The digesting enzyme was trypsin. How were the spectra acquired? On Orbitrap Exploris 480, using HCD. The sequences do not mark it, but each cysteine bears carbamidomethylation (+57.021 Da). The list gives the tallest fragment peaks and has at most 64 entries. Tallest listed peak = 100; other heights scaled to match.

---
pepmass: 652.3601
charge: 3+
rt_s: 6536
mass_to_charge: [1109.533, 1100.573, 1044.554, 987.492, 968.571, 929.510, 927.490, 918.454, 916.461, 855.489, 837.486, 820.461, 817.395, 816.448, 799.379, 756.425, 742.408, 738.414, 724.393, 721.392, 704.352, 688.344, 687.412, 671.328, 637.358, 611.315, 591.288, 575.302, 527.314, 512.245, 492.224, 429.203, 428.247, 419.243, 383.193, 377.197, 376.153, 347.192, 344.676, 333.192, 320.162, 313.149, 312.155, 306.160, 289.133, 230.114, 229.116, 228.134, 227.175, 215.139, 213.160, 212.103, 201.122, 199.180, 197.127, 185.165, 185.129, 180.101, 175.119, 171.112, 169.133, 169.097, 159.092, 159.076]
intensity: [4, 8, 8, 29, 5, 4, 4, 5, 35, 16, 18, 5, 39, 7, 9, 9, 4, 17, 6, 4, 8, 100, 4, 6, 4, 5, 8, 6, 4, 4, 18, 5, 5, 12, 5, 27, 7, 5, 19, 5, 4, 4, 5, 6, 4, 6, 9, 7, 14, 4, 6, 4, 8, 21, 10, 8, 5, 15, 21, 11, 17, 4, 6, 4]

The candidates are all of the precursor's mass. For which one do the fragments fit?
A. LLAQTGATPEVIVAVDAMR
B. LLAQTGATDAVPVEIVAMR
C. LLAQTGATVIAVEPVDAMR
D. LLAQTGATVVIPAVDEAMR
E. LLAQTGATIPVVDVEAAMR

Option C.

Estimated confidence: secure, 99%
Marked peaks: 175.119: y1+ | 306.160: y2+ | 377.197: y3+ | 492.224: y4+ | 591.288: y5+ | 688.344: y6+ | 344.676: y6++ | 817.395: y7+ | 916.461: y8+ | 987.492: y9+ | 1100.573: y10+ | 227.175: b2+ | 527.314: b5+ | 756.425: b8+ | 855.489: b9+ | 968.571: b10+ | 289.133: y2-NH3+ | 671.328: y6-NH3+ | 799.379: y7-H2O+ | 637.358: b7-H2O+ | 738.414: b8-H2O+ | 837.486: b9-H2O+ | 199.180: a2+ | 159.076: internal-TG | 169.133: internal-PV-CO | 171.112: internal-AV | 185.129: internal-LA | 185.165: internal-VI-CO | 197.127: internal-PV | 201.122: internal-TV | 212.103: internal-QT-H2O | 213.160: internal-VI | 229.116: internal-VE | 230.114: internal-QT | 312.155: internal-PVD | 383.193: internal-PVDA